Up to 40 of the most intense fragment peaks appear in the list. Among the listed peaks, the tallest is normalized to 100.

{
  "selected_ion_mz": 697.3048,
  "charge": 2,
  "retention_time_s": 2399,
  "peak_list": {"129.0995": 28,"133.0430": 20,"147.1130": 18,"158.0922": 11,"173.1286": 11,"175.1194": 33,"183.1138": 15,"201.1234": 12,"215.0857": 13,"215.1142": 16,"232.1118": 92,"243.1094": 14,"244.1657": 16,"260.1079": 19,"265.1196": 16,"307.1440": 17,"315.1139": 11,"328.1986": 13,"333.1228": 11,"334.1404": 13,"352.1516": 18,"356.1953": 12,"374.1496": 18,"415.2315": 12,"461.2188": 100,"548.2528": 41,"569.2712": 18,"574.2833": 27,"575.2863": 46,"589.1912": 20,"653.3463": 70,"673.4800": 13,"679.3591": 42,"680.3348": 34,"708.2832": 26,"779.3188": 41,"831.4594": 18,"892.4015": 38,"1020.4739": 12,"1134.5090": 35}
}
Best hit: C[+57.0215]VNQLAC[+57.0215]SPGC[+57.0215]K
Confidence: 99%
Mods: carbamidomethylation on C1, carbamidomethylation on C7 and carbamidomethylation on C11
Share of listed intensity explained: 50%
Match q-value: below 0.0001
Precursor neutral mass: 1392.595 Da
Residues whose order the peaks leave open: C1-V2, P9-G10
Assignments: y4 461.2188, a2 232.1118, y5 548.2528, y7 779.3188, y8 892.4015, y10 1134.5090, y6 708.2832, a1 133.0430, b2 260.1079, b3 374.1496, y1 147.1130, y2 307.1440, int NQ-CO 215.1142, int NQ 243.1094, int NQL 356.1953, int PGC[+57.0215] 315.1139

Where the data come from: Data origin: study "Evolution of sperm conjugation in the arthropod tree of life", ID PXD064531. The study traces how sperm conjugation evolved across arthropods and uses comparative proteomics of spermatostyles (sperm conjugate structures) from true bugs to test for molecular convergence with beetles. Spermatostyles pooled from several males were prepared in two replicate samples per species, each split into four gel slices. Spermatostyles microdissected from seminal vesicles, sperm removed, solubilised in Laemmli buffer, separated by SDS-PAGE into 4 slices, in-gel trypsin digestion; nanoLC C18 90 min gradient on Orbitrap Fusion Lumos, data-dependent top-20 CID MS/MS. The sample: organism: Cuerna striata; material: spermatostyles (pooled from several males); extract: SDS-PAGE gel slice, in-gel tryptic digest; fraction: gel slice 2. Proteins were proteolysed with trypsin. Instrument = Orbitrap Fusion Lumos.